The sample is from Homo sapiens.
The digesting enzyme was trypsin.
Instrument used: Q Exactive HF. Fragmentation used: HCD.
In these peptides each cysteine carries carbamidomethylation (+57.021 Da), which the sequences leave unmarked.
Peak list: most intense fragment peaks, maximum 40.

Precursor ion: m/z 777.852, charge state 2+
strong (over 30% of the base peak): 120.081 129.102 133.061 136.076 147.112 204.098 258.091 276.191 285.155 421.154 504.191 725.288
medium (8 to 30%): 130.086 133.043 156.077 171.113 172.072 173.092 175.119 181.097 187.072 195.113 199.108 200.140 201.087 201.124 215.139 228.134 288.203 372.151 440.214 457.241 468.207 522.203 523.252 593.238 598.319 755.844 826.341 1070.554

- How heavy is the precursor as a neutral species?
  Using (m/z − 1.00728) × 2, the mass is 1553.689 Da.

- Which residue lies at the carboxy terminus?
  Asparagine (N)

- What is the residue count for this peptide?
  Its length is 14 residues.

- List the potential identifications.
  - AENGLLMTPCYTAN (very high, 99%)

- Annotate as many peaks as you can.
  133.04	immonium C(cam)
133.06	y1
136.08	immonium Y
173.09	a2
187.07	y2-NH3
201.09	b2
204.10	y2
285.16	internal NGL
372.15	b4
421.15	internal PCY
468.21	y4
522.20	internal TPCY
593.24	internal PCYTA
598.32	b6
725.29	y6
826.34	y7

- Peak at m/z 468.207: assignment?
  The ion y4 gives the peak at m/z 468.207; it corresponds to the last 4 residues (YTAN), charge 1+.